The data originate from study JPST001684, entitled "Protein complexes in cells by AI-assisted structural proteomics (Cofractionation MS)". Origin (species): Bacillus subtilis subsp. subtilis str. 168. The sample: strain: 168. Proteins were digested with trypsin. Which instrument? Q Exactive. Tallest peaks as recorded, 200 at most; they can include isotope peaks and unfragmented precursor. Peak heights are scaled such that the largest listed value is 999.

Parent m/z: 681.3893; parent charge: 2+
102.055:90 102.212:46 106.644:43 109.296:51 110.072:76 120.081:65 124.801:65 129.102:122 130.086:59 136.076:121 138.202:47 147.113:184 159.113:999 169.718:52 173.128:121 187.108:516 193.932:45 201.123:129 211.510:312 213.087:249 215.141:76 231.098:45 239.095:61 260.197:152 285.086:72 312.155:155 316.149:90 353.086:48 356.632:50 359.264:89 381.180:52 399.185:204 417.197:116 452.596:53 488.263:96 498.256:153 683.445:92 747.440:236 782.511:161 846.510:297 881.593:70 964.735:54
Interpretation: SVETVVGM(+15.99)LAVLK (prob. 99%)
PTMs: oxidation on M8; Chemical formula: C60H108N14O19S; Theoretical neutral mass: 1360.7636 Da; Precursor error: +0.3 ppm; Explained intensity: 71%; Backbone bonds with an ion: 8 of 12
What each peak is:
102.055	Imm-E
129.102	y1-H2O
130.086	y1-NH3
147.113	y1
159.113	a2
173.128	int. TV-CO
187.108	b2
201.123	int. TV
213.087	int. ET-H2O
231.098	int. ET
260.197	y2
316.149	b3
359.264	y3
399.185	b4-H2O
417.197	b4
498.256	b5-H2O
683.445	y7-CH4SO
747.440	y7
782.511	y8-CH4SO
846.510	y8